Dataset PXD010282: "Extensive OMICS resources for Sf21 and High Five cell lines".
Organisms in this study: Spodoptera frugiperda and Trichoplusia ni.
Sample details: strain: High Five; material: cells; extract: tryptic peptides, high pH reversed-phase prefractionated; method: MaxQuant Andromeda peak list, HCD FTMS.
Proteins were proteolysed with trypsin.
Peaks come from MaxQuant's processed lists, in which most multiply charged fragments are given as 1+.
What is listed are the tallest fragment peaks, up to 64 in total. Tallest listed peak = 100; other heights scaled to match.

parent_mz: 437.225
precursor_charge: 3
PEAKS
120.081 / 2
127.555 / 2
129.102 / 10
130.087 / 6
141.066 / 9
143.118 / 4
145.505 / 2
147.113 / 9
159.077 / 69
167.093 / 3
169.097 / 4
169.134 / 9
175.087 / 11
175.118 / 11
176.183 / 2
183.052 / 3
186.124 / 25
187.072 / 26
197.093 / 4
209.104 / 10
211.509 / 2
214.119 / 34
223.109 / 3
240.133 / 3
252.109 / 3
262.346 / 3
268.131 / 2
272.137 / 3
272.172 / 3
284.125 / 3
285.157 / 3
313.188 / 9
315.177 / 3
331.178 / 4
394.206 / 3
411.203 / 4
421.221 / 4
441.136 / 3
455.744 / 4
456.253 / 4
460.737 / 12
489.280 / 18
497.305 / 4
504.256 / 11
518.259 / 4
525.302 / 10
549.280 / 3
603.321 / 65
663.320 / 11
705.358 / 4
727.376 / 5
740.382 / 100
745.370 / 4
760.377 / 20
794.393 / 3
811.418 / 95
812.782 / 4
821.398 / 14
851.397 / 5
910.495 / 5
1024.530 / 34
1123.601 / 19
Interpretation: DAVNVAHNSINR (0.99)
Mods: none
Neutral mass: 1308.653 Da
Labelled peaks: y6 at 740.38, y7 at 811.42, a2 at 159.08, y5 at 603.32, y9 at 1024.53, int VN at 214.12, b2 at 187.07, int VN-CO at 186.12, y10 at 1123.60, y4 at 489.28, b8 at 821.40, y9-NH3 2+ at 504.26, y1 at 175.12, int AH at 209.10, int VNV at 313.19, y8 at 910.50, b8 2+ at 411.20, y8 2+ at 455.74, y7-NH3 at 794.39, int AVN at 285.16, y2-NH3 at 272.14, int HN at 252.11, b3-H2O at 268.13